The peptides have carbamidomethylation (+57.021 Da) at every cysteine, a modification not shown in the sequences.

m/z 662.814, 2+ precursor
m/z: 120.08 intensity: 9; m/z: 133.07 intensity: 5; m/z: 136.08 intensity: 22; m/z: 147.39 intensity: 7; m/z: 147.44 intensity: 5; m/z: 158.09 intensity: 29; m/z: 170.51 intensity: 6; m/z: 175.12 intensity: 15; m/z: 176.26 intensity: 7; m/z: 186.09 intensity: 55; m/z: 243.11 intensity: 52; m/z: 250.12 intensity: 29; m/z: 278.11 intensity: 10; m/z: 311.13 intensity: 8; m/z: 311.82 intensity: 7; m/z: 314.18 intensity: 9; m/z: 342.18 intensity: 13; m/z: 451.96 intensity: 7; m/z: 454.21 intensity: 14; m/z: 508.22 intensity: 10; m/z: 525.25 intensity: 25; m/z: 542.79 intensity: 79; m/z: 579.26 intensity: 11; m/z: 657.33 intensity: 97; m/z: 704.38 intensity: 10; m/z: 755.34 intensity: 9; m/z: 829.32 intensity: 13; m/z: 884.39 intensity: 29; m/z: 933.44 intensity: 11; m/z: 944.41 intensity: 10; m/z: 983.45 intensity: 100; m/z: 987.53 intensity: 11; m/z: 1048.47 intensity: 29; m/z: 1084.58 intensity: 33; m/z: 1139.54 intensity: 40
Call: NAGVVETEACFK
Probability correct: 99%
Modified residues: only the fixed ones; Calculated monoisotopic mass: 1323.6129 Da; Bond coverage: 7 of 11; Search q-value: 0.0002; Protein: Protein brunelleschi (LOC113505479, A0A7E5WT46); Taxon: Trichoplusia ni; Observed mass: 1323.613 Da; Stretches of unproven order: N1-A2, T7-E8, C10-K12
Peak identities: y3 at 454.21 | y4 at 525.25 | y6 at 755.34 | y7 at 884.39 | y8 at 983.45 | y10 at 1139.54 | b2 at 186.09 | b3 at 243.11 | b4 at 342.18 | y4-NH3 at 508.22 | a2 at 158.09 | a4 at 314.18 | imm(F) at 120.08

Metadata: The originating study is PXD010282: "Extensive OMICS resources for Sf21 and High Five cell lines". Organisms in this study: Spodoptera frugiperda and Trichoplusia ni. Experimental condition: strain: High Five; material: cells; extract: tryptic peptides, high pH reversed-phase prefractionated; method: MaxQuant Andromeda peak list, HCD FTMS. Proteins were subjected to digestion with trypsin. The software merged each recognised isotope cluster into one peak at charge 1.